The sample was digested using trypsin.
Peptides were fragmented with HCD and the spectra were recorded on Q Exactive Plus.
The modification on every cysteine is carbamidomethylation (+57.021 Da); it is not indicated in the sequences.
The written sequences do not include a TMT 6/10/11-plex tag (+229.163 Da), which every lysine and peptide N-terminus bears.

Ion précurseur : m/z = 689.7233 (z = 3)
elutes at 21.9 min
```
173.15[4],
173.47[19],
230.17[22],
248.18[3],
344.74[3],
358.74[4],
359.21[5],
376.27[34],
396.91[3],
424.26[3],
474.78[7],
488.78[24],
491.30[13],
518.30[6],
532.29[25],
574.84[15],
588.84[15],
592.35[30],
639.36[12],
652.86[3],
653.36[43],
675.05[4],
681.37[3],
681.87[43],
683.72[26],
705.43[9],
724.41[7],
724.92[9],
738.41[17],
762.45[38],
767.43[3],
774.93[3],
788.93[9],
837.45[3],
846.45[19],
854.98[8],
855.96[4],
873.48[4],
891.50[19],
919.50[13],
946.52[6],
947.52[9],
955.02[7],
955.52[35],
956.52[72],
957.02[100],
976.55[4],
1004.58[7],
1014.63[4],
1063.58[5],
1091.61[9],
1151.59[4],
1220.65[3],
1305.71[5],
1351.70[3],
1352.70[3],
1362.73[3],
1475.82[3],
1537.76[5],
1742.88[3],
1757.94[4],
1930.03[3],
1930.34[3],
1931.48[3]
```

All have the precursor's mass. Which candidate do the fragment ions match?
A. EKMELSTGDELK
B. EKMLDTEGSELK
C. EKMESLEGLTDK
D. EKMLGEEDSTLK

Choice C, EKMESLEGLTDK.

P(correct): 0.99
Explained peaks: intact tag at 230.17, b2++ at 358.74, b1 at 359.21, y1 at 376.27, b3++ at 424.26, b4++ at 488.78, y2 at 491.30, b5++ at 532.29, b6++ at 588.84, y3 at 592.35, b7++ at 653.36, b8++ at 681.87, p-H2O+++ at 683.72, y4 at 705.43, b9++ at 738.41, y5 at 762.45, b10++ at 788.93, b11-H2O++ at 837.45, b11++ at 846.45, y11++ at 854.98, y6-H2O at 873.48, y6 at 891.50, b4 at 976.55, y7 at 1004.58, b5 at 1063.58, y8 at 1091.61, y9 at 1220.65, b7 at 1305.71, y10 at 1351.70, y10 13C at 1352.70, b8 at 1362.73, b9 at 1475.82